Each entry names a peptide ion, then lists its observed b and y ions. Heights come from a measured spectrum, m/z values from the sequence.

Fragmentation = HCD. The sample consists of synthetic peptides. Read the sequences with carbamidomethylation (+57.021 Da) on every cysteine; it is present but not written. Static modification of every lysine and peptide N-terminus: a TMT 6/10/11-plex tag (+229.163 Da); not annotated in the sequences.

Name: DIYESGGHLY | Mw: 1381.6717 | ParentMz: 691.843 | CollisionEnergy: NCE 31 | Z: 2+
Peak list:
182.08 1 = y1+
295.17 3 = y2+
345.20 3 = b1+
432.22 4 = y3+
458.28 5 = b2+
544.76 77 = b8++
601.31 17 = b9++
621.34 6 = b3+
633.30 2 = y6+
750.39 12 = b4+
837.42 6 = b5+
894.44 11 = b6+
951.46 100 = b7+
1038.49 1 = y9+
1088.52 7 = b8+

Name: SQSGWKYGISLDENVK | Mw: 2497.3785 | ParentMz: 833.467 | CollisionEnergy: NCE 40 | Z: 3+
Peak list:
317.20 17 = b1+
376.28 66 = y1+
445.26 11 = b2+
475.34 16 = y2+
532.29 10 = b3+
566.83 21 = b6++
589.31 10 = b4+
589.39 12 = y3+
648.36 13 = b7++
676.87 30 = b8++
718.43 31 = y4+
733.41 14 = b9++
775.39 12 = b5+
776.93 13 = b10++
833.46 100 = y5+
862.50 3 = y11++
890.99 24 = b12++
946.54 9 = y6+
955.51 9 = b13++
984.05 3 = y13++
1012.53 12 = b14++
1027.57 3 = y14++
1033.57 19 = y7+
1062.06 4 = b15++
1132.65 5 = b6+
1146.66 3 = y8+
1203.68 14 = y9+
1295.71 5 = b7+
1352.74 5 = b8+
1366.74 9 = y10+

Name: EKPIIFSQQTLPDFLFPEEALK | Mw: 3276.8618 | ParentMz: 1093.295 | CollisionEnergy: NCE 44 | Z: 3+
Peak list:
358.74 23 = b2++
359.21 25 = b1+
376.28 77 = y1+
407.27 18 = b3++
463.81 100 = b4++
489.36 40 = y2+
520.35 89 = b5++
560.40 38 = y3+
593.88 57 = b6++
637.40 38 = b7++
689.44 26 = y4+
701.43 29 = b8++
716.47 70 = b2+
765.46 16 = b9++
813.52 18 = b3+
815.98 2 = b10++
818.48 12 = y5+
915.53 74 = y6+
926.61 57 = b4+
1039.69 43 = b5+
1062.60 16 = y7+
1175.69 2 = y8+
1186.76 20 = b6+
1273.79 14 = b7+
1322.76 2 = y9+
1401.85 8 = b8+
1529.91 3 = b9+
1534.84 2 = y11+

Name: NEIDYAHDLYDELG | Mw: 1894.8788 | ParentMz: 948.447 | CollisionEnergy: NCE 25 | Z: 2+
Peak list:
473.26 2 = b2+
536.77 6 = b7++
586.34 2 = b3+
594.28 38 = b8++
596.26 2 = y5+
650.82 39 = b9++
701.37 12 = b4+
709.34 1 = y6+
732.35 25 = b10++
789.87 50 = b11++
854.39 100 = b12++
864.43 5 = b5+
910.93 53 = b13++
935.47 11 = b6+
961.43 4 = y8+
1032.46 1 = y9+
1072.53 6 = b7+
1187.55 5 = b8+
1195.53 3 = y10+
1300.64 3 = b9+

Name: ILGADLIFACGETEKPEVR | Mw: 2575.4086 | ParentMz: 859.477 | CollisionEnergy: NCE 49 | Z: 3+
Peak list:
175.12 21 = y1+
274.19 21 = y2+
343.25 38 = b1+
456.34 15 = b2+
500.28 11 = y4+
513.36 17 = b3+
544.32 1 = y7++
584.40 12 = b4+
699.42 100 = b5+
812.51 20 = b6+
857.54 5 = y5+
925.59 4 = b7+
1087.63 2 = y7+
1273.69 2 = y9+
1504.76 1 = y11+